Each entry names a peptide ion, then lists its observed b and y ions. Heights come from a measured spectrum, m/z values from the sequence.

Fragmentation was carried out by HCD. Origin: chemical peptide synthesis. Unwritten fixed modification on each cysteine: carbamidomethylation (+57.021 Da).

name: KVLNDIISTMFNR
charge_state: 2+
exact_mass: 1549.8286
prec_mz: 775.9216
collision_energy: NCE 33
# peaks
175.119|803(y1) 228.171|235(b2) 289.162|98(y2) 341.255|157(b3) 436.230|157(y3) 455.298|78(b4) 567.271|176(y4) 570.325|314(b5)
668.318|235(y5) 683.409|118(b6) 755.350|941(y6) 796.493|118(b7) 868.435|999(y7) 981.519|744(y8) 1096.546|451(y9) 1210.589|686(y10)
1323.673|784(y11) 1422.741|196(y12)
END

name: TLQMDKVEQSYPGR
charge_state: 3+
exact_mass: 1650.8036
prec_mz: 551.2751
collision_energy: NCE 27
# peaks
165.100|20(y3^2) 215.139|280(b2) 329.193|310(y3) 343.198|60(b3) 474.238|170(b4) 492.257|90(y4) 532.280|70(y9^2) 579.289|180(y5)
580.784|30(b10^2) 589.794|140(y10^2) 655.314|500(y11^2) 707.347|120(y6) 710.842|959(b12^2) 719.343|999(y12^2) 775.885|40(y13^2) 816.428|20(b7)
836.390|140(y7) 935.458|100(y8) 945.471|30(b8) 1063.553|20(y9) 1178.580|30(y10)
END

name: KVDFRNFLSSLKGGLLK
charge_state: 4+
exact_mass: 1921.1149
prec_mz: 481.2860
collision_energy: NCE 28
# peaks
147.113|260(y1) 228.171|10(b2) 260.197|50(y2) 308.213|80(y6^2) 343.198|210(b3) 364.755|20(y7^2) 408.271|30(y8^2) 430.302|30(y4)
451.787|90(y9^2) 454.243|30(b7^2) 487.324|390(y5) 498.281|10(b13^3) 508.329|20(y10^2) 510.785|30(b8^2) 527.315|999(y14^3) 554.301|20(b9^2)
554.982|50(b15^3) 565.658|440(y15^3) 581.863|20(y11^2) 592.677|90(b16^3) 597.817|110(b10^2) 598.681|709(y16^3) 615.419|130(y6) 638.885|10(y12^2)
654.359|90(b11^2) 718.406|60(b12^2) 775.428|30(b14^2) 815.535|30(y8) 831.970|40(b15^2) 902.567|30(y9)
END

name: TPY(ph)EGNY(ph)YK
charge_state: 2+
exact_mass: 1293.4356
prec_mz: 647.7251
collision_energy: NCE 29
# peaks
147.113|70(y1) 199.108|90(b2) 310.176|40(y2) 442.137|20(b3) 553.206|20(y3) 597.201|999(y8^2) 724.270|170(y5) 853.313|90(y6)
985.274|30(b7) 1096.342|200(y7) 1193.395|30(y8)
END

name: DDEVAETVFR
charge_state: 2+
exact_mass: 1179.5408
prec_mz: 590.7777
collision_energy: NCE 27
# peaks
175.119|40(y1) 231.061|310(b2) 322.187|80(y2) 360.104|749(b3) 421.256|60(y3) 459.172|150(b4) 522.303|180(y4) 530.209|40(b5)
651.346|300(y5) 659.252|10(b6) 722.383|999(y6) 821.452|290(y7) 950.494|70(y8)
END

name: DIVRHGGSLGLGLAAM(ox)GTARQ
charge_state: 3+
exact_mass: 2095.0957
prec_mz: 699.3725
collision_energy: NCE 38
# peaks
147.076|569(y1) 229.118|150(b2) 311.177|50(b5^2) 339.688|50(b6^2) 340.163|50(y6^2) 368.198|190(b7^2) 374.215|220(y3) 411.714|559(b8^2)
468.257|180(b9^2) 475.262|50(y4) 484.288|130(b4) 496.767|999(b10^2) 532.284|529(y5) 553.309|230(b11^2) 581.820|559(b12^2) 621.347|80(b5)
638.362|100(b13^2) 679.319|200(y6) 735.390|90(b7) 750.356|250(y7) 821.393|240(y8) 822.422|210(b8) 934.500|70(y19^2) 935.506|90(b9)
975.521|50(b20^2) 991.499|120(y10) 992.527|390(b10) 1162.633|220(b12)
END

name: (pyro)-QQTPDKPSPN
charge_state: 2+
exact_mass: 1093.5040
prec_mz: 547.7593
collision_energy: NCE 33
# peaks
133.061|40(y1) 230.114|999(y2) 240.098|569(b2) 317.146|70(y3) 341.146|210(b3) 377.690|839(y7^2) 414.198|310(y4) 428.214|110(y8^2)
542.293|160(y5) 657.320|210(y6) 754.373|749(y7) 855.421|80(y8) 865.405|70(b8)
END

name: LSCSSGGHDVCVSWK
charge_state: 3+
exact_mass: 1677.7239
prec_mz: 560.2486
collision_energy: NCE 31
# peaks
147.113|250(y1) 201.123|210(b2) 333.192|120(y2) 420.224|200(y3) 515.742|70(y8^2) 519.293|50(y4) 544.253|50(y9^2) 572.764|120(y10^2)
616.280|260(y11^2) 659.796|490(y12^2) 679.323|120(y5) 739.811|619(y13^2) 778.392|60(y6) 783.327|999(y14^2) 893.419|140(y7) 1030.477|50(y8)
1087.499|30(y9) 1144.520|50(y10) 1231.552|40(y11) 1318.584|50(y12)
END

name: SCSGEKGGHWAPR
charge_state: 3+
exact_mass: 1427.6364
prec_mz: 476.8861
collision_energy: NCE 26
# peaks
175.119|40(y1) 248.070|160(b2) 272.172|40(y2) 333.677|20(y5^2) 335.102|20(b3) 343.209|80(y3) 390.699|20(y7^2) 450.685|40(b9^2)
454.746|80(y8^2) 519.267|10(y9^2) 529.288|150(y4) 543.725|20(b10^2) 547.778|170(y10^2) 591.294|999(y11^2) 671.309|50(y12^2) 780.390|70(y7)
900.363|20(b9)
END

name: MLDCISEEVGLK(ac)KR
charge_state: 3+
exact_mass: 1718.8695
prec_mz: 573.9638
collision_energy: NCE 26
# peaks
245.132|100(b2) 360.159|30(b3) 371.750|10(y6^2) 473.319|10(y3) 500.793|10(y8^2) 544.309|130(y9^2) 600.851|100(y10^2) 643.425|70(y5)
680.866|170(y11^2) 738.380|999(y12^2) 742.493|20(y6) 794.922|330(y13^2) 871.536|30(y7) 1000.579|10(y8) 1087.611|70(y9)
END

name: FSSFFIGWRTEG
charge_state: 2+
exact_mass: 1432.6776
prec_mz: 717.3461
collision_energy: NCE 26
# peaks
235.108|170(b2) 306.130|30(y3) 322.140|80(b3) 462.231|150(y4) 469.208|100(b4) 483.246|20(y8^2) 616.277|70(b5) 648.310|160(y5)
679.830|10(b11^2) 705.331|999(y6) 729.361|30(b6) 786.382|10(b7) 818.416|589(y7) 965.484|519(y8) 1112.552|170(y9) 1128.562|50(b9)
1199.584|230(y10) 1229.610|10(b10) 1286.616|90(y11)
END